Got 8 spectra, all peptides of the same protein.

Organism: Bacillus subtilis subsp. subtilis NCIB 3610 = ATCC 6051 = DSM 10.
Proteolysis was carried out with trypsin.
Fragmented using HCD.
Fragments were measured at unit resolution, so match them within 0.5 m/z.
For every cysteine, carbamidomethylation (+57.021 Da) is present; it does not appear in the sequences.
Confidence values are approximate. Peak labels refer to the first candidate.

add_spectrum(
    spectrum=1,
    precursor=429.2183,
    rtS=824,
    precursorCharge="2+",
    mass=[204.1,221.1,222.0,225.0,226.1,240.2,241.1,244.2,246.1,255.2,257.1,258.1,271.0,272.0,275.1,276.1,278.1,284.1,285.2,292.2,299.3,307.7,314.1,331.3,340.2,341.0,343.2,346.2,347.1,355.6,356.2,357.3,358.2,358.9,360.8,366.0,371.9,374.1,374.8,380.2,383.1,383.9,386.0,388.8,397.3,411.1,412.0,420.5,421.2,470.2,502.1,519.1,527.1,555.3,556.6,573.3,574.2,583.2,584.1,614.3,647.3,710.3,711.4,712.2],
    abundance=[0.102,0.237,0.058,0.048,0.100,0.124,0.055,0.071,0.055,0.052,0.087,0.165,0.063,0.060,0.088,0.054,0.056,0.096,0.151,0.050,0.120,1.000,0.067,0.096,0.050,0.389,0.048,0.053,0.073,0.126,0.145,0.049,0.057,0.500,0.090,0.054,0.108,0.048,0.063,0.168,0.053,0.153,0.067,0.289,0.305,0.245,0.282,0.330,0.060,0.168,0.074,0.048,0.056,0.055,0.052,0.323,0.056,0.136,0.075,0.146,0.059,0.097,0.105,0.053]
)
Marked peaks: 275.1 (y2 +QK); 573.3 (y5 +ANI); 710.3 (y6 +H); 285.2 (b2 +M(ox)H); 356.2 (b3 +A); 470.2 (b4 +N); 583.2 (b5 +I); 711.4 (b6 +Q); 258.1 (y2-NH3); 257.1 (a2 or y2-H2O); 420.5 (parent-H2O++); 357.3 (b3 M+1); 574.2 (y5 M+1); 712.2 (b6 M+1)
Peptide: M(ox)HANIQK
Probability: 0.99

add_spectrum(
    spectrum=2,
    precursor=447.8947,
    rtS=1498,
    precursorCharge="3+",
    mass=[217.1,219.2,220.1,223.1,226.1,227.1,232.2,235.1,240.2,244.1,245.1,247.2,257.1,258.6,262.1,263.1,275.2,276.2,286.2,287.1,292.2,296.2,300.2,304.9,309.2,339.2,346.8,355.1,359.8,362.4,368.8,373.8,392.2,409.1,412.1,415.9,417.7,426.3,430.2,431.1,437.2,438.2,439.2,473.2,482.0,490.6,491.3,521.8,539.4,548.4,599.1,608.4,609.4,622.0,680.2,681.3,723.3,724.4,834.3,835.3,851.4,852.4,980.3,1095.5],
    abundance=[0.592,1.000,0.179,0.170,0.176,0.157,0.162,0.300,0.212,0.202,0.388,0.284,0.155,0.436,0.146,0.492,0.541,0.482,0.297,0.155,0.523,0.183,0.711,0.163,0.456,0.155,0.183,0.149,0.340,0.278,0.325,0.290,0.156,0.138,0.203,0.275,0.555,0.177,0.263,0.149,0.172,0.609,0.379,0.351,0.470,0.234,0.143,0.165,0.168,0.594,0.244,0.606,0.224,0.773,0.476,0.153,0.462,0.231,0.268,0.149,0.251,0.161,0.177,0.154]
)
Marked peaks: 275.2 (y2 +KK); 438.2 (y3 +Y); 608.4 (y5 +GI); 304.9 (y5++); 723.3 (y6 +D); 362.4 (y6++); 851.4 (y7 +Q); 426.3 (y7++); 980.3 (y8 +E); 1095.5 (y9 +D); 548.4 (y9++); 622.0 (y10++ +F); 247.2 (b2 +VF); 257.1 (y2-H2O); 219.2 (a2); 609.4 (y5 M+1); 724.4 (y6 M+1); 852.4 (y7 M+1)
Peptide: VFDEQDGIYKK
Probability: 0.99

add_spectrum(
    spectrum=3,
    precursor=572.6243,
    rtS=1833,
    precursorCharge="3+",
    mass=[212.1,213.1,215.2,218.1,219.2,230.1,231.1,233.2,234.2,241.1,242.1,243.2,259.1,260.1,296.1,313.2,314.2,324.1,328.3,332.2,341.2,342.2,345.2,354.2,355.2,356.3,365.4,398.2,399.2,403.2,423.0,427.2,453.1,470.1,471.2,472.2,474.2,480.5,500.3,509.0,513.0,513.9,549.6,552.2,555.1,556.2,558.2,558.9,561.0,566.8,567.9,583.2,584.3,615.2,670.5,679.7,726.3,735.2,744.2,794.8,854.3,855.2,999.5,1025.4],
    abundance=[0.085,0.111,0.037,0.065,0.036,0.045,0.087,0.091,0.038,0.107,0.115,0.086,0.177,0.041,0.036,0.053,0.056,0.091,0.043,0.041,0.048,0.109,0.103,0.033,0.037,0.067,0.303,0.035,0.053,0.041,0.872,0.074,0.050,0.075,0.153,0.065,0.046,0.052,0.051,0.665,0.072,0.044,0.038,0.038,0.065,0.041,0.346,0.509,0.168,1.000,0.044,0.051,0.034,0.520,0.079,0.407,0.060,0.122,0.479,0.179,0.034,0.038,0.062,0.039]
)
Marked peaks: 345.2 (y3 +GLR); 474.2 (y4 +E); 365.4 (y6++ +RV); 423.0 (y7++ +D); 480.5 (y8++ +D); 509.0 (y9++ +G); 558.2 (y10++ +V); 615.2 (y11++ +I); 679.7 (y12++ +E); 744.2 (y13++ +E); 794.8 (y14++ +T); 230.1 (b2 +QT); 212.1 (b2-H2O); 213.1 (b2-NH3); 341.2 (b3-H2O); 342.2 (b3-NH3); 471.2 (b4-NH3 or y8-H2O++); 735.2 (y13-H2O++ or y13-NH3++); 566.8 (parent-H2O+++)
Peptide: QTEEIVGDDRVEGLR
Probability: 0.99

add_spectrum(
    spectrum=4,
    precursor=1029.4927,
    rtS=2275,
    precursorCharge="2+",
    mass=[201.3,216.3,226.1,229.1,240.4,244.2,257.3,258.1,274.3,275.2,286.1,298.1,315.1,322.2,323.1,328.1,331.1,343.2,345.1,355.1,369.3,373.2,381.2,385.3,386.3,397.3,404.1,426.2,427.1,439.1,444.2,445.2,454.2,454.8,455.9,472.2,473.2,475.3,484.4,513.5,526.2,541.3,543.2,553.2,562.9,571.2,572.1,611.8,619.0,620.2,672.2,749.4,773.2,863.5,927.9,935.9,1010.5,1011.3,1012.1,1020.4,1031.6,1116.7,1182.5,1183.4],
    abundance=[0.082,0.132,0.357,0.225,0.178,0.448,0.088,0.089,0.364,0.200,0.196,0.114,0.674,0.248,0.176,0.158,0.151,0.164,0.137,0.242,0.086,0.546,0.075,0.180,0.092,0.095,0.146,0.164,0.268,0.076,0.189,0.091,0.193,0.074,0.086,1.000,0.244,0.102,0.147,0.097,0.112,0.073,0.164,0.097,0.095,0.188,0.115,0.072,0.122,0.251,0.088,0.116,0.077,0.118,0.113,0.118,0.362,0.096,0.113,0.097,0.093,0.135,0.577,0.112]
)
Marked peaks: 275.2 (y2 +KK); 404.1 (y3 +E); 620.2 (y5 +SE); 749.4 (y6 +E); 863.5 (y7 +N); 1010.5 (y8 +F); 1182.5 (y10 +GD); 244.2 (b3 +VSG); 343.2 (b4 +V); 472.2 (b5 +E); 571.2 (b6 +V); 226.1 (b3-H2O); 454.2 (b5-H2O); 553.2 (b6-H2O); 315.1 (a4); 444.2 (a5); 543.2 (a6); 1020.4 (parent-H2O++); 473.2 (b5 M+1); 1183.4 (y10 M+1)
Peptide: VSGVEVFSAGDFNESEEKK
Probability: 0.99

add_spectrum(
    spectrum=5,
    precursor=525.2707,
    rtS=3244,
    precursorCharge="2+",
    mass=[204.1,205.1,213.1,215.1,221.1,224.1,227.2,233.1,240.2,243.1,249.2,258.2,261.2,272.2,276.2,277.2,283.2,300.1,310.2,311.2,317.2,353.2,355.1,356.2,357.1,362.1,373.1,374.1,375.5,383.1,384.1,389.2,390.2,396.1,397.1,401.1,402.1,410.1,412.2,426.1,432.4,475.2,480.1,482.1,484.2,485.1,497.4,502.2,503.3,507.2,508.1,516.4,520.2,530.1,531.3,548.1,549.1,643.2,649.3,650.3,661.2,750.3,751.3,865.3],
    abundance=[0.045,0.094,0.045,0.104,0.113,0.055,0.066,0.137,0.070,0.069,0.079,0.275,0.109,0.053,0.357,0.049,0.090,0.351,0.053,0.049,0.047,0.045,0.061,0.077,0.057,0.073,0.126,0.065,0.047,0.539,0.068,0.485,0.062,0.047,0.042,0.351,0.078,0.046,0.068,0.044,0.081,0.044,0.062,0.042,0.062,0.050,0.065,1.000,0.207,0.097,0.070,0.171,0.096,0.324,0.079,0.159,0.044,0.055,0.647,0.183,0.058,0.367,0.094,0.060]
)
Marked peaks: 276.2 (y2 +EK); 389.2 (y3 +L); 502.2 (y4 +L); 649.3 (y5 +F); 750.3 (y6 +T); 300.1 (b3 +(pyro)-QGM); 401.1 (b4 +T); 548.1 (b5 +F); 661.2 (b6 +L); 258.2 (y2-H2O); 484.2 (y4-H2O); 383.1 (b4-H2O); 530.1 (b5-H2O); 643.2 (b6-H2O); 373.1 (a4); 520.2 (a5); 516.4 (parent-H2O++); 390.2 (y3 M+1); 402.1 (b4 M+1); 503.3 (y4 M+1); 549.1 (b5 M+1); 650.3 (y5 M+1); 751.3 (y6 M+1)
Peptide: (pyro)-QGMTFLLEK
Probability: 0.99

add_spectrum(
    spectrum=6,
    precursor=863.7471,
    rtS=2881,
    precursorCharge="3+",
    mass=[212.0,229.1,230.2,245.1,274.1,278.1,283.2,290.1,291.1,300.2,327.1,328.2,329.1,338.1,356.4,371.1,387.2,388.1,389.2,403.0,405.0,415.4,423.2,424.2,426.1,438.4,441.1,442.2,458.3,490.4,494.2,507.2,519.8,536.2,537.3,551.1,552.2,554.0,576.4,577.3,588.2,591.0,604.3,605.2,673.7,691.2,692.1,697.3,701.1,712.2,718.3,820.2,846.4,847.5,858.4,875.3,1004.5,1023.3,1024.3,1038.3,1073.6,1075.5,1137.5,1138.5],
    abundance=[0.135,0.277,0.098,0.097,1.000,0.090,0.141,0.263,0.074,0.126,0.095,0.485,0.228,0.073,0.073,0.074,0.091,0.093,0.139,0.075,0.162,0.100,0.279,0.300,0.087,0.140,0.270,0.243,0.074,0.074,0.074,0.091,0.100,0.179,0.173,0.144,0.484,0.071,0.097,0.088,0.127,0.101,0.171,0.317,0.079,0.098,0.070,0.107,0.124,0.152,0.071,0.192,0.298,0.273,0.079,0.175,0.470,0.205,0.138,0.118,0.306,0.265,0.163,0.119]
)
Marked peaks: 290.1 (y2 +DR); 405.0 (y3 +D); 697.3 (y5 +YE); 1023.3 (y8 +PTK); 1137.5 (y9 +N); 691.2 (y11++ +MI); 712.2 (b6); 875.3 (b7 +Y); 438.4 (b7++); 1038.3 (b8 +Y); 519.8 (b8++); 576.4 (b9++ +L); 605.2 (b10++ +G); 388.1 (y3-NH3); 1024.3 (y8 M+1); 1138.5 (y9 M+1)
Peptide: CRPALNYYLGMINPTKYEDDR
Probability: 0.98

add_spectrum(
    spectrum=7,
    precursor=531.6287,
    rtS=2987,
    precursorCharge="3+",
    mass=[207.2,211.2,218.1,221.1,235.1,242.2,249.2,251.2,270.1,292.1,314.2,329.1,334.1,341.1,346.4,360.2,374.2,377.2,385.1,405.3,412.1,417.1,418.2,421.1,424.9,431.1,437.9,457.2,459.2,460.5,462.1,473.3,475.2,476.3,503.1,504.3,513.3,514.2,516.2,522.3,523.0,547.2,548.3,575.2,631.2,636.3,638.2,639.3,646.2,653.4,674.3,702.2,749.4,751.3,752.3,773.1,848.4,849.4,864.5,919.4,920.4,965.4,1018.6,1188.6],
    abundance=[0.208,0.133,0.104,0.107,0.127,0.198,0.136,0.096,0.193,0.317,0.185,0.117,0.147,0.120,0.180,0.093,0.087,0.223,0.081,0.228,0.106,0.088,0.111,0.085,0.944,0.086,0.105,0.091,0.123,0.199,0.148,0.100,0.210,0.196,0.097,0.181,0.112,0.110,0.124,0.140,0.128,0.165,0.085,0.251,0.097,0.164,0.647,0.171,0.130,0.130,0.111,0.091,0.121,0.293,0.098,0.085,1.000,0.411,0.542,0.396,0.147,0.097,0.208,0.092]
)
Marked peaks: 218.1 (y2 +AK); 475.2 (y4 +EQ); 638.2 (y5 +Y); 751.3 (y6 +L); 848.4 (y7 +P); 424.9 (y7++); 919.4 (y8 +A); 460.5 (y8++); 1018.6 (y9 +V); 1188.6 (y11 +GL); 242.2 (b3 +GIA); 405.3 (b4 +Y); 462.1 (b5 +G); 575.2 (b6 +L); 674.3 (b7 +V); 457.2 (y4-H2O); 639.3 (y5 M+1); 752.3 (y6 M+1); 849.4 (y7 M+1); 920.4 (y8 M+1)
Peptide: GIAYGLVAPLYEQAK
Probability: 0.99

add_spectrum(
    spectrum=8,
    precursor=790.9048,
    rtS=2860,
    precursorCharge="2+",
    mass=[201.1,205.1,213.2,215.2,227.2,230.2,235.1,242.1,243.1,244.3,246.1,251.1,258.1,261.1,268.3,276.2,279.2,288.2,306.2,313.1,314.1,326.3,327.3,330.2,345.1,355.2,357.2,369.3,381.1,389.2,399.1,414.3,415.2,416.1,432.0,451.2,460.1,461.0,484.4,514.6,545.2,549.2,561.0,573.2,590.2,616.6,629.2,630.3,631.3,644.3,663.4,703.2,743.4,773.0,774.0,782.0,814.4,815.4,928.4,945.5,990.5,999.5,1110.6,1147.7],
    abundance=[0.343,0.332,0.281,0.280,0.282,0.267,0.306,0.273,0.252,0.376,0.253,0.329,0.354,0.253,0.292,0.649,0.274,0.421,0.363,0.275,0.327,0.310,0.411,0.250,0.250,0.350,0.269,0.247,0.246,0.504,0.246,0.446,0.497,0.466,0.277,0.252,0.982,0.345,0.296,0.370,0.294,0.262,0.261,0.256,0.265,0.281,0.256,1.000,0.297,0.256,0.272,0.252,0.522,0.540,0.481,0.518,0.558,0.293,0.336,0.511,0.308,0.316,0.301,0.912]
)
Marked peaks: 276.2 (y2 +EK); 389.2 (y3 +L); 460.1 (y4 +A); 573.2 (y5 +I); 630.3 (y6 +G); 743.4 (y7 +L); 814.4 (y8 +A); 945.5 (y9 +M); 1147.7 (y11 +DS); 205.1 (b2 +FG); 306.2 (b3 +T); 549.2 (b5 +QD); 782.0 (parent-H2O++); 461.0 (y4 M+1); 631.3 (y6 M+1); 815.4 (y8 M+1)
Peptide: FGTQDSMALGIALEK
Probability: 0.99

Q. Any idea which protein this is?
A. Nitrite reductase [NAD(P)H] (nasD, P42435).

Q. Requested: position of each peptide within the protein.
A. QGMTFLLEK (200-208), QTEEIVGDDRVEGLR (209-223), GIAYGLVAPLYEQAK (283-297), VSGVEVFSAGDFNESEEKK (322-340), VFDEQDGIYKK (344-354), CRPALNYYLGMINPTKYEDDR (522-542), MHANIQK (551-557), FGTQDSMALGIALEK (643-657).

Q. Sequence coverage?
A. Covered: 112 of 805 residues = 14%.